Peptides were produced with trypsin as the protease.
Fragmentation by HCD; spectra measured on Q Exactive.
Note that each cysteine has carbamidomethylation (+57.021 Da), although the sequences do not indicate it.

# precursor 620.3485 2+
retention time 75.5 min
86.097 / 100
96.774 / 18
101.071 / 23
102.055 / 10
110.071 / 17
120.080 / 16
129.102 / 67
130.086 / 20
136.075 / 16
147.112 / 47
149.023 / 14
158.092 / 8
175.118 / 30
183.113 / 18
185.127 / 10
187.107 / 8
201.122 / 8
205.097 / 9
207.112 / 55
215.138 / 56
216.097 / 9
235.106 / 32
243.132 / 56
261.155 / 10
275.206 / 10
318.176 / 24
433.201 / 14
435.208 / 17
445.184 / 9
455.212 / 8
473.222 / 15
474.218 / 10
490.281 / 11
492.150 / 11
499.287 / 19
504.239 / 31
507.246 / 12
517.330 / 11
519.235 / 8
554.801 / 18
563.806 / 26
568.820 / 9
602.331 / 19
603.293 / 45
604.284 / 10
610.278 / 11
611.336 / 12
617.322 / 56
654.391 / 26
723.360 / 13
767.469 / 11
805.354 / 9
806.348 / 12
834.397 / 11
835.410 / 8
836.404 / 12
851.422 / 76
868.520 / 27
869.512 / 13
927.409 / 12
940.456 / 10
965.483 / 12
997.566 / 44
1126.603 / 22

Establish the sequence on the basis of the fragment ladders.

Neutral mass 1238.682 Da (precursor m/z 620.3485, 2+).

y fragments, read from the C-terminus, starting with one water and one proton (19.018):
y1 147.112: +128.094 = K
y2 275.206: +128.094 = K
y4 517.330: +242.124 = a mass that would fit E + L/I, or K + N
y5 654.391: +137.061 = H
y6 767.469: +113.078 = L/I
y7 868.520: +101.051 = T
y8 997.566: +129.046 = E
y9 1126.603: +129.037 = E
Mass difference, last y ion to MH+: 113.09 = L/I

Series: b; read from: N-terminus; start: a proton (1.007):
b2 243.132: +242.125 = a mass that would fit E + L/I, or K + N
b4 473.222: +230.090 = a mass that would fit E + T, or M + V
b6 723.360: +250.138 = a mass that would fit H + L/I
b8 965.483: +242.123 = a mass that would fit E + L/I, or K + N
Gap from the last b ion to MH+ - H2O: 256.20 = a gap consistent with K + K

The steps fix LEETLH<gap 242.123>KK, where a mass stands for residues that they leave open. Mass does not tell L from I, so L stands for either.

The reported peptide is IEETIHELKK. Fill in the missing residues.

EL accounts for the 242.123 gap (calc. 242.127).
The peptide's calculated mass is 1238.687 Da.

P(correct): 0.99
Peaks accounted for: {"86.097": "imm L/I", "102.055": "imm E", "110.071": "imm H", "129.102": "y1-H2O", "130.086": "y1-NH3", "147.112": "y1", "215.138": "a2", "243.132": "b2", "275.206": "y2", "455.212": "b4-H2O", "473.222": "b4", "490.281": "y8-H2O²⁺", "499.287": "y8²⁺", "517.330": "y4", "554.801": "y9-H2O²⁺", "563.806": "y9²⁺", "611.336": "precursor-H2O²⁺", "654.391": "y5", "723.360": "b6", "767.469": "y6", "834.397": "b7-H2O", "868.520": "y7", "965.483": "b8", "997.566": "y8", "1126.603": "y9"}